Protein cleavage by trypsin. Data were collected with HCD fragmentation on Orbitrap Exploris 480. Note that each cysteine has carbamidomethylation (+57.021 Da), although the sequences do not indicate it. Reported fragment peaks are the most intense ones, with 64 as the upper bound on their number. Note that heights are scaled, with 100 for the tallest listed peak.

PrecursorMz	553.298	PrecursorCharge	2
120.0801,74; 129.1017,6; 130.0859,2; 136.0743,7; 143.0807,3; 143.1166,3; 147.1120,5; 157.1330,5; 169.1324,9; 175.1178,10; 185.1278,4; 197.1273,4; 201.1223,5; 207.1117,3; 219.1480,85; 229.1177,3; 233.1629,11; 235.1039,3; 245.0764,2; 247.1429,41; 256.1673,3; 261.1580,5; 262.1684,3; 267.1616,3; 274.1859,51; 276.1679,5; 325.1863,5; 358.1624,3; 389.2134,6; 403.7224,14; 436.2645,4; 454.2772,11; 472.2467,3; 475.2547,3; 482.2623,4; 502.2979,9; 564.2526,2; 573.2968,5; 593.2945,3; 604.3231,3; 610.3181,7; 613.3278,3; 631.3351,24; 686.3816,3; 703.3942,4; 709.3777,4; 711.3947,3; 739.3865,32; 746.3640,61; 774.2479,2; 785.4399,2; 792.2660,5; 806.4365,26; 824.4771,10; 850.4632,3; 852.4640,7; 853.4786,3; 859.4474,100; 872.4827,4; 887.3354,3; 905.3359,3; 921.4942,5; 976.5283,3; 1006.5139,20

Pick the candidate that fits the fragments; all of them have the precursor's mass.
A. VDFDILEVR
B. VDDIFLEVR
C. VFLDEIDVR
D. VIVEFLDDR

VFLDEIDVR, candidate C.

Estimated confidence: near certain
Labelled peaks: y7 (859.45), a2 (219.15), Imm-F (120.08), y6 (746.36), y2 (274.19), b2 (247.14), y5 (631.34), y8 (1006.51), internal FL-CO (233.16), y1 (175.12), y4 (502.30), y3 (389.21), internal LD-CO (201.12), internal FL (261.16), internal LD (229.12), b4 (475.25), y5-H2O (613.33), internal DE (245.08)